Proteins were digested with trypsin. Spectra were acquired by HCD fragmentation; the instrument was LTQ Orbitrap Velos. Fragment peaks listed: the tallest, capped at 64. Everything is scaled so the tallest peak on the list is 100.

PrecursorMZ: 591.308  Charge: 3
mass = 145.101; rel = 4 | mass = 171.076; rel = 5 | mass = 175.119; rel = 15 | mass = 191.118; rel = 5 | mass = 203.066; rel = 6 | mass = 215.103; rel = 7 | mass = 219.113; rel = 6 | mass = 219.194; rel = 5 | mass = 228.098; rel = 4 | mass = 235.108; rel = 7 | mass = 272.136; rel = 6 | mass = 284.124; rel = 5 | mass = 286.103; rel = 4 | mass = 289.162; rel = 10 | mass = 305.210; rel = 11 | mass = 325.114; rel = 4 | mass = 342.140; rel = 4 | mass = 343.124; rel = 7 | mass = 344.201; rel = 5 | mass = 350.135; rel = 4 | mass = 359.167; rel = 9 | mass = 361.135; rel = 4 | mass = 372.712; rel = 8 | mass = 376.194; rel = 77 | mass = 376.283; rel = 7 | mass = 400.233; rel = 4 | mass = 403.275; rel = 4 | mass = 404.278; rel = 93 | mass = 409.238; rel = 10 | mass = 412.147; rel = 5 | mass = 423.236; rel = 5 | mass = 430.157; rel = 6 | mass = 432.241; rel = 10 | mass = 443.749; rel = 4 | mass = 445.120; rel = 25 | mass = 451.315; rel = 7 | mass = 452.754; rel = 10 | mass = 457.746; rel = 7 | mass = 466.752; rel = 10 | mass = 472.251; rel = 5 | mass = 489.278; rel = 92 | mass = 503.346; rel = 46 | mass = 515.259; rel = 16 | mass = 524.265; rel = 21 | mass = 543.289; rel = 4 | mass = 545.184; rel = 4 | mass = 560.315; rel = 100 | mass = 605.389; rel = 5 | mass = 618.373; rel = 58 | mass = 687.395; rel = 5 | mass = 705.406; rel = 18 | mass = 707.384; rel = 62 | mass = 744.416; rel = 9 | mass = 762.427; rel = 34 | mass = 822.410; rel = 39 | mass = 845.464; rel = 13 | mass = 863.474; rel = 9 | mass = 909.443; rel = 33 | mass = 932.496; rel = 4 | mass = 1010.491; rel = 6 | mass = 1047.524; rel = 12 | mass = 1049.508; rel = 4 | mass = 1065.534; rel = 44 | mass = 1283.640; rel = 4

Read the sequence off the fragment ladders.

The precursor sits at m/z 591.308 with charge 3+, so the neutral mass is 1770.902 Da.

In the y series, reading runs from the C-terminus and begins at water plus a proton (19.018):
y1 175.119: +156.101 = R
y2 289.162: +114.043 = N
y3 376.194: +87.032 = S
y4 489.278: +113.084 = L/I
y5 560.315: +71.037 = A
y6 707.384: +147.069 = F
y7 822.410: +115.026 = D
y8 909.443: +87.033 = S
y9 1010.491: +101.048 = T
Step from the last y ion to MH+: 761.42 = an unassigned stretch

Reading the b ions from the N-terminus, with a proton (1.007) as the start:
b1 404.278: +403.271 = V with the terminal +304.21
b2 503.346: +99.068 = V
b3 618.373: +115.027 = D
b4 705.406: +87.033 = S
b5 762.427: +57.021 = G
b6 863.474: +101.047 = T
b8 1065.534: +202.060 = a gap that could be A + M, or D + S
b10 1283.640: +218.106 = a gap that could be A + F

(itraq8)-VVDSGTSDFAISNR matches; calculated mass 1770.905 Da. The masses do not tell L from I, so that choice is not read from the ladders.

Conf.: 99%
Peak annotations:
560.315	y5
404.278	b1
489.278	y4
376.194	y3
707.384	y6
618.373	b3
503.346	b2
1065.534	b8
822.410	y7
762.427	b5
909.443	y8
705.406	b4
175.119	y1
845.464	b6-18
1047.524	b8-18
305.210	intact tag
289.162	y2
863.474	b6
359.167	y3-17
744.416	b5-18
376.283	a1
215.103	int. VD
203.066	int. DS
219.113	int. FA
272.136	y2-17
1010.491	y9
191.118	int. FA-28
687.395	b4-18
472.251	y4-17
1283.640	b10
350.135	int. SDF
932.496	b7-18
543.289	y5-17
361.135	int. DSGT
1049.508	y10-18